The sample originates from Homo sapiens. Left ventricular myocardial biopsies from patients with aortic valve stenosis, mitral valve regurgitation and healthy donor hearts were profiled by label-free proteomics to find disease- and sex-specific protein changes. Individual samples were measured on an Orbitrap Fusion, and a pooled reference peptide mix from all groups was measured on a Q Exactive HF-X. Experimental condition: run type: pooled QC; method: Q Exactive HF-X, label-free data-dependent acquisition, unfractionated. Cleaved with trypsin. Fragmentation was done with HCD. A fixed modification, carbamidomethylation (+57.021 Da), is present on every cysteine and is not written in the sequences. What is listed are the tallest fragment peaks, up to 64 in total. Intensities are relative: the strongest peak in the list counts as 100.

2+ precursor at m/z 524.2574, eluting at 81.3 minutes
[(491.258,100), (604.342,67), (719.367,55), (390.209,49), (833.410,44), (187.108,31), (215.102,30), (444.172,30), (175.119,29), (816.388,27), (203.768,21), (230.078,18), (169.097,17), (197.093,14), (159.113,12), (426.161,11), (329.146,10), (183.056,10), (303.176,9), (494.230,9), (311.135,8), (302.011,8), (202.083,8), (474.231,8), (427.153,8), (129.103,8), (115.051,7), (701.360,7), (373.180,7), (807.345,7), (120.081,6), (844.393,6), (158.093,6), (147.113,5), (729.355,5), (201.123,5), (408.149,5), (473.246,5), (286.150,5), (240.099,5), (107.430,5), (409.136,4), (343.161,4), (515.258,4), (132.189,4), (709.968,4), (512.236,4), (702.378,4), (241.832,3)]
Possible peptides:
1) [+27.9949]-SVNDLTSQR (confidence 0.75)
2) S[+27.9949]VNDLTSQR (confidence 0.15)
The fragments leave the site open.
Species: Homo sapiens
Neutral mass: 1046.500 Da
Annotated peaks (top candidate):
[(491.258,100) (y4), (604.342,67) (y5), (719.367,55) (y6), (390.209,49) (y3), (833.410,44) (y7), (187.108,31) (a2), (215.102,30) (b2), (444.172,30) (b4), (175.119,29) (y1), (816.388,27) (y7-NH3), (203.768,21) (none), (230.078,18) (internal ND), (169.097,17) (none), (197.093,14) (b2-H2O), (159.113,12) (none), (426.161,11) (b4-H2O), (329.146,10) (b3), (183.056,10) (none), (303.176,9) (y2), (494.230,9) (none), (311.135,8) (b3-H2O), (302.011,8) (none), (202.083,8) (internal ND-CO), (474.231,8) (y4-NH3), (427.153,8) (none), (129.103,8) (none), (115.051,7) (none), (701.360,7) (y6-H2O), (373.180,7) (y3-NH3), (807.345,7) (none), (120.081,6) (none), (844.393,6) (none), (158.093,6) (y1-NH3), (147.113,5) (none), (729.355,5) (none), (201.123,5) (none), (408.149,5) (none), (473.246,5) (y4-H2O), (286.150,5) (y2-NH3), (240.099,5) (none), (107.430,5) (none), (409.136,4) (none), (343.161,4) (internal NDL), (515.258,4) (none), (132.189,4) (none), (709.968,4) (none), (512.236,4) (none), (702.378,4) (none), (241.832,3) (none)]